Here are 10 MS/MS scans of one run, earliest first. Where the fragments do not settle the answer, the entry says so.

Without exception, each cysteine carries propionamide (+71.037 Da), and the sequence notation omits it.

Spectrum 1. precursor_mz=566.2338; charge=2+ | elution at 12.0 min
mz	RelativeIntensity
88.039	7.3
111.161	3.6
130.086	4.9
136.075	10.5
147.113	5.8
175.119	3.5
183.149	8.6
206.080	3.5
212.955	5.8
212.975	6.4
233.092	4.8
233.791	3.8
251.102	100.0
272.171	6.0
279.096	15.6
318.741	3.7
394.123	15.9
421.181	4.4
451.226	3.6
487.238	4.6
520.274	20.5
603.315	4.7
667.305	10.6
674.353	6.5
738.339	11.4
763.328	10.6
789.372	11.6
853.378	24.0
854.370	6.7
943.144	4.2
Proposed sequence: DYDAM(+15.99)GSQTK
Confidence: 0.99
Runners-up: none
Mods: oxidation on M5
Share of listed intensity explained: 71%
Cleavages seen: 5 of 9
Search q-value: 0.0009
Observed mass: 1130.453 Da
Peaks accounted for: 147.113 -> y1, 520.274 -> y5, 667.305 -> y6, 738.339 -> y7, 853.378 -> y8, 279.096 -> b2, 394.123 -> b3, 130.086 -> y1-NH3, 789.372 -> y8-CH4SO, 88.039 -> a1, 251.102 -> a2, 136.075 -> immonium Y

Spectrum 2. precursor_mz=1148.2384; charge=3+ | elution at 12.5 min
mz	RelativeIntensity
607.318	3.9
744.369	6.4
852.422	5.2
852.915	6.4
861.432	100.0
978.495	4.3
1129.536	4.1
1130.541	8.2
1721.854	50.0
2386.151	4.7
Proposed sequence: LTDLEQRTSDITYGQFAQLYRSLM(+15.99)YSAQK
Confidence: 0.60
Runners-up: none
Observed mass: 3441.693 Da
Peaks accounted for: 1721.854 -> b15, 861.432 -> b15²⁺, 852.422 -> b15-H2O²⁺, 852.915 -> b15-NH3²⁺

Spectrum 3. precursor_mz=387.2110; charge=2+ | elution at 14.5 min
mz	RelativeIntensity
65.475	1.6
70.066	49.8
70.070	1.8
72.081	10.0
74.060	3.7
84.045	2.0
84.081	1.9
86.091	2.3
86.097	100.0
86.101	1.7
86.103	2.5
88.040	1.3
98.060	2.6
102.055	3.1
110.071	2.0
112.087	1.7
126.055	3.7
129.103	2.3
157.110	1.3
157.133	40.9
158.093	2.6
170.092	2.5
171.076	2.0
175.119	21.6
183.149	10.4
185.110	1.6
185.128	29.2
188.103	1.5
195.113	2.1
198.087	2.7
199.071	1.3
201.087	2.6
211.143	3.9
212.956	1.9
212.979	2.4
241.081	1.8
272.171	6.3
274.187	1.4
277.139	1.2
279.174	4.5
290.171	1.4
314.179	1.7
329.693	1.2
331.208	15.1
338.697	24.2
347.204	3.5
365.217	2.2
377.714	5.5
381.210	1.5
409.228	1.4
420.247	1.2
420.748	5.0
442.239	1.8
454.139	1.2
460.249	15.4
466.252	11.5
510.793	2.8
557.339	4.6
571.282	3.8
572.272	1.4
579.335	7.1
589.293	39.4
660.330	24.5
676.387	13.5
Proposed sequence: LAEEGVR
Confidence: 0.99
Runners-up: none
Mods: none
Share of listed intensity explained: 60%
Cleavages seen: 6 of 6
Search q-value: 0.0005
Observed mass: 772.407 Da
Peaks accounted for: 175.119 -> y1, 274.187 -> y2, 331.208 -> y3, 460.249 -> y4, 589.293 -> y5, 660.330 -> y6, 185.128 -> b2, 158.093 -> y1-NH3, 314.179 -> y3-NH3, 442.239 -> y4-H2O, 571.282 -> y5-H2O, 572.272 -> y5-NH3, 157.133 -> a2, 201.087 -> internal AE, 72.081 -> immonium V, 84.045 -> immonium E-H2O, 86.097 -> immonium L/I, 102.055 -> immonium E, 112.087 -> immonium R-NH3

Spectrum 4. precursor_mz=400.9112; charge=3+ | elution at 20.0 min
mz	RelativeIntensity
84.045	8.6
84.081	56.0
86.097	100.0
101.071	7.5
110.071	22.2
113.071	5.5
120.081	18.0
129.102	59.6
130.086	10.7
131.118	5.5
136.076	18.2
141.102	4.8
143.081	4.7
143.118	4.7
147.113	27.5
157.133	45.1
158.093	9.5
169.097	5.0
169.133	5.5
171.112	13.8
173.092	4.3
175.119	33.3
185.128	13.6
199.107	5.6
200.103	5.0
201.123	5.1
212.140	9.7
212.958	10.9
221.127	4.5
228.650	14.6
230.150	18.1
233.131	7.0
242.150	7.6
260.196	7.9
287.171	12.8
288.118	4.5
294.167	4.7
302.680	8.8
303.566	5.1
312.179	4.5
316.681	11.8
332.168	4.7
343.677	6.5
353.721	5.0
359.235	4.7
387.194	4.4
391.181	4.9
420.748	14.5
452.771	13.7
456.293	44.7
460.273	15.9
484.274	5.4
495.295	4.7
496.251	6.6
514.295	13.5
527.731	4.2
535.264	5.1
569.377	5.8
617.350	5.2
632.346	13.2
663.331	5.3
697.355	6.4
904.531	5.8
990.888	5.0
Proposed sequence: KPAPTHLPLAR
Confidence: 0.99
Runners-up: none
Mods: none
Share of listed intensity explained: 41%
Cleavages seen: 6 of 10
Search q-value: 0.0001
Observed mass: 1199.712 Da
Peaks accounted for: 175.119 -> y1, 359.235 -> y3, 456.293 -> y4, 228.650 -> y4²⁺, 569.377 -> y5, 353.721 -> y6²⁺, 904.531 -> y8, 452.771 -> y8²⁺, 495.295 -> b5, 632.346 -> b6, 316.681 -> b6²⁺, 158.093 -> y1-NH3, 84.081 -> immonium K-NH3, 86.097 -> immonium L/I, 110.071 -> immonium H

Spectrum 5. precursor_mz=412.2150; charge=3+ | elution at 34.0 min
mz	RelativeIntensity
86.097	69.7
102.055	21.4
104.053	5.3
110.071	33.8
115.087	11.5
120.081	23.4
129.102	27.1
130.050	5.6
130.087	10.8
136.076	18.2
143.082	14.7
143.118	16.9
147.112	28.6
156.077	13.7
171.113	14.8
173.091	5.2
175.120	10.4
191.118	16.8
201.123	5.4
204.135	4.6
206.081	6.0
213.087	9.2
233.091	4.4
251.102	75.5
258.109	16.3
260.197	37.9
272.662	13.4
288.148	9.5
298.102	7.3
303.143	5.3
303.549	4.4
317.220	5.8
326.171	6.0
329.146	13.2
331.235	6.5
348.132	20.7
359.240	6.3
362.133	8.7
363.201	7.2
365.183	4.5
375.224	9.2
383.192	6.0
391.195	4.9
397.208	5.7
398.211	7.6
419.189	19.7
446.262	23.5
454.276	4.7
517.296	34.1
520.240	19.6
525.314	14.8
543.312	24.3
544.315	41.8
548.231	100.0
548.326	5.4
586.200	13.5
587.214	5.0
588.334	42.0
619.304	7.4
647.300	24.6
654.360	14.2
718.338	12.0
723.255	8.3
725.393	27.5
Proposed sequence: RMMEVAAADIK
Confidence: 0.99
Runners-up: none
Mods: none
Share of listed intensity explained: 49%
Cleavages seen: 9 of 10
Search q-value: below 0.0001
Observed mass: 1233.623 Da
Peaks accounted for: 147.112 -> y1, 260.197 -> y2, 375.224 -> y3, 446.262 -> y4, 517.296 -> y5, 588.334 -> y6, 288.148 -> b2, 419.189 -> b3, 548.231 -> b4, 647.300 -> b5, 718.338 -> b6, 129.102 -> y1-H2O, 130.087 -> y1-NH3, 391.195 -> a3, 520.240 -> a4, 619.304 -> a5, 258.109 -> internal AAD, 329.146 -> internal AAAD, 86.097 -> immonium L/I, 102.055 -> immonium E, 104.053 -> immonium M

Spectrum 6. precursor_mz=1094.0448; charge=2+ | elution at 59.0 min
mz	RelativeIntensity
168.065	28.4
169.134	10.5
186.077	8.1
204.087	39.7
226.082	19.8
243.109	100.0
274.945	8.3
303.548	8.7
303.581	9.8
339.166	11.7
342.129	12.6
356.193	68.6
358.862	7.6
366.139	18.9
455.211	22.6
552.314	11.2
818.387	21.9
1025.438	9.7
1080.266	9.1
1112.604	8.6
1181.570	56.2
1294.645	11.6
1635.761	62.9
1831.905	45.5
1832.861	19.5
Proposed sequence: NQLPVPEDIPENTETVYTK
Confidence: 0.90
Runners-up: none
Mods: none
Share of listed intensity explained: 70%
Cleavages seen: 5 of 18
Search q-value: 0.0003
Observed mass: 2186.075 Da
Peaks accounted for: 1181.570 -> y10, 1294.645 -> y11, 1635.761 -> y14, 818.387 -> y14²⁺, 1831.905 -> y16, 243.109 -> b2, 356.193 -> b3, 552.314 -> b5, 226.082 -> b2-NH3, 339.166 -> b3-NH3, 342.129 -> internal PED, 455.211 -> internal PEDI

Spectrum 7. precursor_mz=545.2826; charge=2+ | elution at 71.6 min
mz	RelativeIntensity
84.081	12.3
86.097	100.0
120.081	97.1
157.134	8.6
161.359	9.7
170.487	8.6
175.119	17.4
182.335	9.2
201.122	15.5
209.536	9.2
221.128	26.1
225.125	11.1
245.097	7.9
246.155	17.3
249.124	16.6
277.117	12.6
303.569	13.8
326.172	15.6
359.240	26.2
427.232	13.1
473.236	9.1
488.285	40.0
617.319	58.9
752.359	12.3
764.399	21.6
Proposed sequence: (-17.03)-QLTFEEIAR
Confidence: 0.99
Runners-up: none
Mods: cyclisation to pyroglutamate on the N-terminus
Share of listed intensity explained: 80%
Cleavages seen: 7 of 8
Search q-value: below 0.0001
Observed mass: 1088.551 Da
Peaks accounted for: 175.119 -> y1, 246.155 -> y2, 359.240 -> y3, 488.285 -> y4, 617.319 -> y5, 764.399 -> y6, 225.125 -> b2, 326.172 -> b3, 473.236 -> b4, 221.128 -> internal TF-CO, 249.124 -> internal TF, 277.117 -> internal FE, 86.097 -> immonium L/I, 120.081 -> immonium F

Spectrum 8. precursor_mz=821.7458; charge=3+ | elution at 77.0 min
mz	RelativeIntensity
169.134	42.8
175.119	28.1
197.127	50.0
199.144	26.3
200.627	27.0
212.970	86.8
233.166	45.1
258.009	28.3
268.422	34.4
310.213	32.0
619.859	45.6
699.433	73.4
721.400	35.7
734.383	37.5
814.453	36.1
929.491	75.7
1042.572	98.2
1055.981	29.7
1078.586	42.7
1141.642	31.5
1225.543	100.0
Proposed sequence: IFDKETFDNDPVLDDPLQITK
Confidence: 0.90
Runners-up: none
Mods: none
Share of listed intensity explained: 66%
Cleavages seen: 7 of 20
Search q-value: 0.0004
Observed mass: 2462.216 Da
Peaks accounted for: 699.433 -> y6, 814.453 -> y7, 929.491 -> y8, 1042.572 -> y9, 1141.642 -> y10, 619.859 -> y11²⁺, 734.383 -> b6, 1225.543 -> b10, 233.166 -> a2, 169.134 -> internal PV-CO, 197.127 -> internal PV, 310.213 -> internal PVL

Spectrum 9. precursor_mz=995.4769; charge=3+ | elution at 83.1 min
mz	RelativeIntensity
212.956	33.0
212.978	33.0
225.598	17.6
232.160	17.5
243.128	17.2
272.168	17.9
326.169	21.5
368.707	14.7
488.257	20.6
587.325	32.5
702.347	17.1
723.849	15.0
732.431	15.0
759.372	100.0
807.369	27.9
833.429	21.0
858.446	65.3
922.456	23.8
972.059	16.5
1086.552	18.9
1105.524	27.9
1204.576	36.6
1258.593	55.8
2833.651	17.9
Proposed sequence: SALQEMGVEAHEAIM(+15.99)IGDDIVGDVGGAQR
Confidence: 0.50
Runners-up: SALQEM(+15.99)GVEAHEAIMIGDDIVGDVGGAQR 0.40
The peaks do not settle the modification site.
Observed mass: 2983.409 Da
Peaks accounted for for the leading candidate: 488.257 -> y5, 587.325 -> y6, 702.347 -> y7, 759.372 -> y8, 858.446 -> y9, 1086.552 -> y11, 1258.593 -> y13, 807.369 -> b15²⁺

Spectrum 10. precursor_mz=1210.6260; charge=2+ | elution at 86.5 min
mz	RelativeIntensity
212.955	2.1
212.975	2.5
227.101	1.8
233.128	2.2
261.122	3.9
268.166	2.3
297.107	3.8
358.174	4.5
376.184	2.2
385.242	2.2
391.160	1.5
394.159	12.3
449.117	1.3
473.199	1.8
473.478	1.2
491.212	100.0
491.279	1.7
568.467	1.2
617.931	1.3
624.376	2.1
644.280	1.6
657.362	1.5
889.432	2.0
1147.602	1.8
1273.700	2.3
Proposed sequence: ATLVLGSLQDFQPELFGLPPYD
Confidence: 0.60
Runners-up: none
Observed mass: 2419.237 Da
Peaks accounted for: 297.107 -> y2, 394.159 -> y3, 491.212 -> y4, 385.242 -> b4, 473.199 -> y4-H2O, 268.166 -> b3-H2O, 227.101 -> internal PE, 233.128 -> internal PY-CO, 261.122 -> internal PY, 358.174 -> internal PPY, 391.160 -> internal QDF, 657.362 -> internal PELFGL

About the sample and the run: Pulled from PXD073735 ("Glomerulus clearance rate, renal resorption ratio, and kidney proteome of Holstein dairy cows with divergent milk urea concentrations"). Biological source: Bos taurus. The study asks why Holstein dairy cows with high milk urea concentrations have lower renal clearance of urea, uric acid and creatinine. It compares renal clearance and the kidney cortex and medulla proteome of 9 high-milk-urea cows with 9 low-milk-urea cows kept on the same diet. Recorded for this sample: strain: German Holstein; material: kidney cortex and medulla; medium: total mixed ration, 15% crude protein. Peptides were produced with trypsin as the protease. Tandem mass spectra were obtained on Q Exactive HF.